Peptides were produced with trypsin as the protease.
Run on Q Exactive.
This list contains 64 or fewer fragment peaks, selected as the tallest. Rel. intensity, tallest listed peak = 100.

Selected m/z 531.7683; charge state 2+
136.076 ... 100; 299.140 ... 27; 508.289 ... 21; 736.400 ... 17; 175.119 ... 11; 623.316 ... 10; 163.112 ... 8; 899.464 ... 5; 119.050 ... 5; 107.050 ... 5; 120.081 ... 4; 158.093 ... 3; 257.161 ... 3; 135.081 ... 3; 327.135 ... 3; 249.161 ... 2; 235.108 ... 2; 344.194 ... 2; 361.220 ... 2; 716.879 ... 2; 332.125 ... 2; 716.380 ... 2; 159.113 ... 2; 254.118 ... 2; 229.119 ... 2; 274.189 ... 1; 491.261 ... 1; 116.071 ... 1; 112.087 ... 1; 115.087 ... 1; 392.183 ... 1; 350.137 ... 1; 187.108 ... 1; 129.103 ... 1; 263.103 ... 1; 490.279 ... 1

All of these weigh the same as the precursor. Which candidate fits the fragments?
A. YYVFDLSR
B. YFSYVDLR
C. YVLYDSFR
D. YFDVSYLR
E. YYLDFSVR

Answer: E
Number of matched b and y ions: 4 for A, 2 for B, 2 for C, 2 for D and 8 for E.

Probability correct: 99%
Fragment assignments: {"136.076": "imm. Y", "299.140": "a2", "508.289": "y4", "736.400": "y6", "175.119": "y1", "623.316": "y5", "899.464": "y7", "120.081": "imm. F", "158.093": "y1-NH3", "257.161": "y2-NH3", "327.135": "b2", "235.108": "int FS", "344.194": "y3-NH3", "361.220": "y3", "332.125": "int DFS-H2O", "159.113": "int SV-CO", "229.119": "int LD", "274.189": "y2", "491.261": "y4-NH3", "112.087": "imm. R-NH3", "392.183": "int YLD", "350.137": "int DFS", "187.108": "int SV", "263.103": "int DF", "490.279": "y4-H2O"}